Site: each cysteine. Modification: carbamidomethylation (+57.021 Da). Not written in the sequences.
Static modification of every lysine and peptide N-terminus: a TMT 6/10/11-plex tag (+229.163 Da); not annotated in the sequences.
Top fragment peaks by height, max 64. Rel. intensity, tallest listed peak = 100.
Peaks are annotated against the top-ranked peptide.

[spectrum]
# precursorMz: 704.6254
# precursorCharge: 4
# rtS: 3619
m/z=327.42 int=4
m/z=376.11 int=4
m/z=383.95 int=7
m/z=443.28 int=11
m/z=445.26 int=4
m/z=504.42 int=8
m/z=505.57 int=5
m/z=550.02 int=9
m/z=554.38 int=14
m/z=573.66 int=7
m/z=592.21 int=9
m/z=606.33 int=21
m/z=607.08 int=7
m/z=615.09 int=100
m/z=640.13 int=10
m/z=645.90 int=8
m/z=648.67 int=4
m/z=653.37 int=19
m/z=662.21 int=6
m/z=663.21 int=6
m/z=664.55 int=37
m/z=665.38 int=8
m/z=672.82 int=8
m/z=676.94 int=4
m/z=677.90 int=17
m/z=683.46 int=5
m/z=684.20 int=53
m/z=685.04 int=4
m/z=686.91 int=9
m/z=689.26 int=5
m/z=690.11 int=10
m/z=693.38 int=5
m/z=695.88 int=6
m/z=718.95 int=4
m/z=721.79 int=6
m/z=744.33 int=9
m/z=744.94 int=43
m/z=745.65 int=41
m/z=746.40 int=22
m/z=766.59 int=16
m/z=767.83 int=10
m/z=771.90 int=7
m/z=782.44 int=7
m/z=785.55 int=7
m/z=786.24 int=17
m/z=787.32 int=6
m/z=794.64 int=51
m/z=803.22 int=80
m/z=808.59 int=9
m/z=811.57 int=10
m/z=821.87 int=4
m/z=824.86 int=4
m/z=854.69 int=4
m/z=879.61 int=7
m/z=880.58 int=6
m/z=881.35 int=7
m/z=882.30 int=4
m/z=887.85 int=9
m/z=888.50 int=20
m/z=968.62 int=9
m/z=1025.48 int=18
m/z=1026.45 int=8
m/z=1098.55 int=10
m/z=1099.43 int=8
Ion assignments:
443.28 y4
615.09 y9^2
664.55 y10^2 +V
803.22 y12^2 +NY
887.85 y14^2 +GI
645.90 y15^3 +C
1025.48 y16^2 +D
684.20 y16^3
811.57 y20^3
554.38 b4
653.37 b5 +V
766.59 b6 +I
1098.55 b9 +DCG
550.02 b9^2
744.94 b12^2 +INY
794.64 b13^2 +V
1099.43 b9+i
Leading candidate: PGAVVIDCGINYVPDDTKPNGR, probability 0.99
Molecular formula: C117[13C]8H201N31[15N]2O38S | Theoretical neutral mass: 2814.4740 Da | Share of listed intensity explained: 55% | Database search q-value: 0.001 | Species: Mus musculus | Measured neutral mass: 2814.472 Da

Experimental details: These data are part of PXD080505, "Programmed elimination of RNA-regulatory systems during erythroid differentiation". Organisms in this study: Homo sapiens and Mus musculus. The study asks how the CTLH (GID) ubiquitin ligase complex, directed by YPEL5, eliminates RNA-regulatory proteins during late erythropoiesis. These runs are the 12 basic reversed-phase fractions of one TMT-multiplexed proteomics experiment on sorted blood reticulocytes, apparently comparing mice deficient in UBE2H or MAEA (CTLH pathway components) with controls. Enzyme: trypsin. Which fragmentation method? CID. Low-resolution MS/MS; allow 0.5 m/z on fragment masses.